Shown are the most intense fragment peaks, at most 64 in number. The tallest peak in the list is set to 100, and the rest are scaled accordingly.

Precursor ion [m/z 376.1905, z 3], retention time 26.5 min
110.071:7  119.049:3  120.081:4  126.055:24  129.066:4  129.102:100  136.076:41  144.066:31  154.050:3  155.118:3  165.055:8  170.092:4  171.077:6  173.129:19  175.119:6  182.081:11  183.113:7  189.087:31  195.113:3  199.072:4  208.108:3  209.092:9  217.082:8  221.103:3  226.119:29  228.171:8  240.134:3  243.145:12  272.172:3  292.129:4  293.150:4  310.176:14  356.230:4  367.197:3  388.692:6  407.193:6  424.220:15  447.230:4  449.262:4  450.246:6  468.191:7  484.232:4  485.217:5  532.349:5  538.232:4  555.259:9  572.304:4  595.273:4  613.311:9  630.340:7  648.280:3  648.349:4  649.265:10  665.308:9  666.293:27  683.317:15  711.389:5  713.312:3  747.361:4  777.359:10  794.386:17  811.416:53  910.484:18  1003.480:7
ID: DTVKQMNKY 0.99
Modified residues: none | Theoretical neutral mass: 1125.5488 Da | Precursor mass error: +0.7 ppm | Matched intensity: 40% | Backbone bonds with an ion: 7 of 8 | Measured neutral mass: 1125.550 Da
Annotated peaks:
110.071:7 [n/a]  119.049:3 [n/a]  120.081:4 [n/a]  126.055:24 [n/a]  129.066:4 [n/a]  129.102:100 [n/a]  136.076:41 [immonium Y]  144.066:31 [n/a]  154.050:3 [n/a]  155.118:3 [n/a]  165.055:8 [n/a]  170.092:4 [n/a]  171.077:6 [n/a]  173.129:19 [n/a]  175.119:6 [n/a]  182.081:11 [y1]  183.113:7 [n/a]  189.087:31 [a2]  195.113:3 [n/a]  199.072:4 [b2-H2O]  208.108:3 [n/a]  209.092:9 [n/a]  217.082:8 [b2]  221.103:3 [n/a]  226.119:29 [n/a]  228.171:8 [n/a]  240.134:3 [n/a]  243.145:12 [n/a]  272.172:3 [n/a]  292.129:4 [n/a]  293.150:4 [y2-NH3]  310.176:14 [y2]  356.230:4 [internal-VKQ]  367.197:3 [n/a]  388.692:6 [n/a]  407.193:6 [y3-NH3]  424.220:15 [y3]  447.230:4 [y7-NH3^2]  449.262:4 [n/a]  450.246:6 [n/a]  468.191:7 [n/a]  484.232:4 [n/a]  485.217:5 [n/a]  532.349:5 [n/a]  538.232:4 [y4-NH3]  555.259:9 [y4]  572.304:4 [b5]  595.273:4 [n/a]  613.311:9 [n/a]  630.340:7 [n/a]  648.280:3 [n/a]  648.349:4 [n/a]  649.265:10 [n/a]  665.308:9 [n/a]  666.293:27 [y5-NH3]  683.317:15 [y5]  711.389:5 [n/a]  713.312:3 [n/a]  747.361:4 [n/a]  777.359:10 [n/a]  794.386:17 [y6-NH3]  811.416:53 [y6]  910.484:18 [y7]  1003.480:7 [n/a]

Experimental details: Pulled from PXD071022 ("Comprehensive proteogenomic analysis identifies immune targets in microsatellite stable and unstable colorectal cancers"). organism=Homo sapiens. The sample: material: primary tumor tissue (colon); clinical group: colorectal adenocarcinoma; extract: HLA class I peptides (W6/32 immunoprecipitation). The analysis was done without digesting the sample with a protease. MS/MS acquired on Orbitrap Ascend.